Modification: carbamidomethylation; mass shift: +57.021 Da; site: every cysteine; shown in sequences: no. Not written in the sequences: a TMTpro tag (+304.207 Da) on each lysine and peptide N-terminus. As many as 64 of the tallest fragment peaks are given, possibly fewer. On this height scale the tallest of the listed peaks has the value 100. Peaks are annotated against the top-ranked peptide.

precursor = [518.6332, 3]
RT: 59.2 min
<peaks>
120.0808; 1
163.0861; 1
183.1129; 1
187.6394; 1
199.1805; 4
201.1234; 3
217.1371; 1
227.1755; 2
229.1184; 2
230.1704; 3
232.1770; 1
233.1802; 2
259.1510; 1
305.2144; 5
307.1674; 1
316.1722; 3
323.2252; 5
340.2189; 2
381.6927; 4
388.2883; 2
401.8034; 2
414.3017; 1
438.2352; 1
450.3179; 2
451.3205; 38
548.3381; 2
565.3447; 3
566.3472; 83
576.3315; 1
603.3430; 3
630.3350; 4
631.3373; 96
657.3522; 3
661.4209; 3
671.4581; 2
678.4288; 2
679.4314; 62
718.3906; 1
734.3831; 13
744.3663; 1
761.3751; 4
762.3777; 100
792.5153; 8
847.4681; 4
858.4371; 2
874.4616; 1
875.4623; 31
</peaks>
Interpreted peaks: 451.3205 y1 | 566.3472 y2 | 679.4314 y3 | 340.2189 y3^2 | 792.5153 y4 | 631.3373 b3 | 762.3777 b4 | 875.4623 b5 | 548.3381 y2-H2O | 661.4209 y3-H2O | 744.3663 b4-H2O | 858.4371 b5-NH3 | 603.3430 a3 | 734.3831 a4 | 847.4681 a5 | 199.1805 internal-LL-CO | 201.1234 internal-LD-CO | 227.1755 internal-LL | 229.1184 internal-LD | 305.2144 whole tag
Rank 1: PDNMLLDK - 99%
Theoretical neutral mass: 1552.8780 Da
Error: -0.2 ppm
Matched intensity: 89%
Bond coverage: 5 of 7
Residues the ladder does not order: P1-N3

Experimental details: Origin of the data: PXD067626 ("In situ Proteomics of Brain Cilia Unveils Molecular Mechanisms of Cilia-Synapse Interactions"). The sample was sourced from Mus musculus. Conditions of this sample: extract: streptavidin-enriched biotinylated proteins; fraction: fraction 6. Digestion: trypsin. Peptide fragmentation: HCD.